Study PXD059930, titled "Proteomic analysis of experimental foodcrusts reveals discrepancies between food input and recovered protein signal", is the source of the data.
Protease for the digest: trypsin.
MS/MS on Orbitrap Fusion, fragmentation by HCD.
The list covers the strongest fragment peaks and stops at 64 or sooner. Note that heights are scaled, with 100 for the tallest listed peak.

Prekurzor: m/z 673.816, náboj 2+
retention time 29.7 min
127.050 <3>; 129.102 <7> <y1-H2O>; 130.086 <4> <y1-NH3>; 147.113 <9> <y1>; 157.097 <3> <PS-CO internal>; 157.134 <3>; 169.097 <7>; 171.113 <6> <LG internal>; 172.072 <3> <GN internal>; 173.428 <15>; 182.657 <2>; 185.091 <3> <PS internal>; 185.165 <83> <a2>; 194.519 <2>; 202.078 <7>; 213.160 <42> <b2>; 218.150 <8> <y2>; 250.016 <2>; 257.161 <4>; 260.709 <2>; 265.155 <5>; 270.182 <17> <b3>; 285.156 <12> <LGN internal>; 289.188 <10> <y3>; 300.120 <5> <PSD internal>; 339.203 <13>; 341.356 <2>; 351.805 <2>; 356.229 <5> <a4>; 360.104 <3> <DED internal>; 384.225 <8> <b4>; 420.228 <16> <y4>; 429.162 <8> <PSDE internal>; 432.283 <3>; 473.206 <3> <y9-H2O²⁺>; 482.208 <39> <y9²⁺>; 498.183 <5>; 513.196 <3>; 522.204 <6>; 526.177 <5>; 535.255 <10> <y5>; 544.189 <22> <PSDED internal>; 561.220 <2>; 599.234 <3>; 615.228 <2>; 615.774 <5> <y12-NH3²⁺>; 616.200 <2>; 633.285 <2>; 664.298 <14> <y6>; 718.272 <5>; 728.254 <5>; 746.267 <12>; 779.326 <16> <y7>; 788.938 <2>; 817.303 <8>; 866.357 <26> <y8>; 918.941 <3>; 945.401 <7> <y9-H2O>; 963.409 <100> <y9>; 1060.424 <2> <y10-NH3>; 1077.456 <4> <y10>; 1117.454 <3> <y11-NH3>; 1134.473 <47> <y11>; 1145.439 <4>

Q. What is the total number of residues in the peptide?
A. Its length is 13 residues.

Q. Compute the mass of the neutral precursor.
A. Mass (neutral) 1345.617 Da, computed as (m/z − 1.00728) × 2.

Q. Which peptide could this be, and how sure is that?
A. VLGNPSDEDMAAK
Confidence: secure, 99%

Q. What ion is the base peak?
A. m/z 963.409 is assigned as y9, that is, the last 9 residues (PSDEDMAAK), charge 1+.

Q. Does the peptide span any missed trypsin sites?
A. The peptide contains none.

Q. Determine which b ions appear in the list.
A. b2, b3 and b4.

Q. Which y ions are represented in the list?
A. y1, y2, y3, y4, y5, y6, y7, y8, y9, y10 and y11.